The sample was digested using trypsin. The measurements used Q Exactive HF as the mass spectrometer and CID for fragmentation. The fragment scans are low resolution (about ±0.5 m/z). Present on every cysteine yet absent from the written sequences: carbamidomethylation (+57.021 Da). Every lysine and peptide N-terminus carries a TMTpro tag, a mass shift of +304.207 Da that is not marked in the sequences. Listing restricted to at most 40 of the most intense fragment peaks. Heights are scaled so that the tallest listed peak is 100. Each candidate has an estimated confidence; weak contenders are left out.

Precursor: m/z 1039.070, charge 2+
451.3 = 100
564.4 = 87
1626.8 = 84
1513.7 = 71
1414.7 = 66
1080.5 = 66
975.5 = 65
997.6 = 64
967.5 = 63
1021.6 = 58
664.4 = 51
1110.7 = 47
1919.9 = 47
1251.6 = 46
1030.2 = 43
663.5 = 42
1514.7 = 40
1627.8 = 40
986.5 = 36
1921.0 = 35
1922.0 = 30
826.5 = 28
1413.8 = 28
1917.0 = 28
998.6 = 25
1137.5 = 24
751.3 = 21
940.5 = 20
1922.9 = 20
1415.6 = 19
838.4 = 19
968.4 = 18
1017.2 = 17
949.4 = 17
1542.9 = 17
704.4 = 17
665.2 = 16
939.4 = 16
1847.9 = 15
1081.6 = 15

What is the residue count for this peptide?
Its length is 13 residues.

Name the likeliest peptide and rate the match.
TEESSELGNYVIK, 99%

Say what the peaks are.
ion	m/z
y1	451.3
y2	564.4
y3	663.5
b3	664.4
b3 13C	665.2
b4	751.3
y4	826.5
b5	838.4
a6	939.4
y5	940.5
b6-18	949.4
b6	967.5
b6 13C	968.4
y6	997.6
y6 13C	998.6
precursor-18^2+	1030.2
b7	1080.5
b7 13C	1081.6
y7	1110.7
b8	1137.5
b9	1251.6
y10	1413.8
b10	1414.7
b10 13C	1415.6
b11	1513.7
b11 13C	1514.7
y11	1542.9
b12	1626.8
b12 13C	1627.8

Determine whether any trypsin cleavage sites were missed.
No missed sites.

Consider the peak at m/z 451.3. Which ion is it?
m/z 451.3 is assigned as y1, that is, the last residue (K), charge 1+.

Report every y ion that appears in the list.
y1, y2, y3, y4, y5, y6, y7, y10 and y11.

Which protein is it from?
YEATS domain-containing protein 2 (YEATS2, Q9ULM3), residues 1131 to 1143.